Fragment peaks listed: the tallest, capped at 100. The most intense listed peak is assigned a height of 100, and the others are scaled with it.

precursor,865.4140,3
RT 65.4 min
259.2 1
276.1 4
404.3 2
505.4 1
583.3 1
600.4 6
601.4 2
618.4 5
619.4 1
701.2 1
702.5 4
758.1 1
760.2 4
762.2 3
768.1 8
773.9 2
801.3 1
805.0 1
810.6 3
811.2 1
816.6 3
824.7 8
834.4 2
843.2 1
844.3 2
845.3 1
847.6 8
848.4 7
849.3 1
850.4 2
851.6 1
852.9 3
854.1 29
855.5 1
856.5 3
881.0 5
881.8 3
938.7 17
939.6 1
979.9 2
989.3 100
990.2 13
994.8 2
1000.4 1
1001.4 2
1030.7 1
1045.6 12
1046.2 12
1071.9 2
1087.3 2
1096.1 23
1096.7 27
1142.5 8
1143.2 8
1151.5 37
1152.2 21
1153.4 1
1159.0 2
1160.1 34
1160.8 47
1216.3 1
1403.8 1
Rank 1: FQQTITDLEDQLEEEEQSRQK (almost certain, 99%)
Modified residues: none
Bonds covered: 9 of 20
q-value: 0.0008
Protein: Myosin heavy chain, non-muscle (CGI_10008717, K1QXX7)
Organism: Magallana gigas
Precursor neutral mass: 2593.220 Da
Order not shown by the fragments: F1-Q2, D10-R19, Q20-K21
Fragment matches: 989.3 y16^2; 1160.8 b19^2; 1160.1 y19^2; 1096.1 y18^2; 938.7 y15^2; 1045.6 y17^2; 824.7 y13^2; 600.4 b5-18; 618.4 b5; 881.0 y14^2; 276.1 b2; 760.2 y12^2; 619.4 b5 13C

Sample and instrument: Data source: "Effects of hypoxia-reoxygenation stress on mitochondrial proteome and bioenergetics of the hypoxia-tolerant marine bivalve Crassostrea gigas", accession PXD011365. The sample was taken from Magallana gigas. Recorded for this sample: material: gill mitochondria. Cleaved with trypsin. The fragmentation method was CID. Fragment masses are of low resolution, good to about 0.5 m/z.